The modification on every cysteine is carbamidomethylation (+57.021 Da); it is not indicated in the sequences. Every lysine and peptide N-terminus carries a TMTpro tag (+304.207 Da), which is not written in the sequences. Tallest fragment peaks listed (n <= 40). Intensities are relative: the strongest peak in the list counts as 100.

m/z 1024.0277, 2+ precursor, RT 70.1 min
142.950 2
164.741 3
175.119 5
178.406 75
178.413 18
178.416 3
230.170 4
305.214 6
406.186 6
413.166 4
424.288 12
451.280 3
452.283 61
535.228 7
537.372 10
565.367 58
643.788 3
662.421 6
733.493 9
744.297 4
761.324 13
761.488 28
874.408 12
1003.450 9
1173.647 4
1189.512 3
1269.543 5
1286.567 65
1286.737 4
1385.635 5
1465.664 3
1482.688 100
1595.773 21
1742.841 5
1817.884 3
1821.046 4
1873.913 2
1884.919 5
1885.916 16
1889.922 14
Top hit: FLPVPGEELPEECAR
Estimated probability: 99%
Modified residues: only the fixed ones
Molecular formula: C85[13C]7H144N20[15N]2O28S
Error: -0.4 ppm
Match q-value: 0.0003
Organism: Homo sapiens
Precursor neutral mass: 2046.041 Da
Annotation: y1 at 175.119, y3 at 406.186, y4 at 535.228, y6 at 761.324, y7 at 874.408, y8 at 1003.450, y10 at 1189.512, y11 at 1286.567, y11(2+) at 643.788, y12 at 1385.635, y13 at 1482.688, y14 at 1595.773, b1 at 452.283, b2 at 565.367, b3 at 662.421, b4 at 761.488, b8 at 1173.647, b9 at 1286.737, y6-NH3 at 744.297, y11-NH3 at 1269.543, y13-NH3 at 1465.664, a1 at 424.288, a2 at 537.372, a4 at 733.493, PGEE internal at 413.166, tag ion at 305.214

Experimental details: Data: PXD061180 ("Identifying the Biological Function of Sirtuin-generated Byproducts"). The sample under study is from Homo sapiens. Digestion was done with trypsin. Setup: Orbitrap Fusion Lumos, HCD.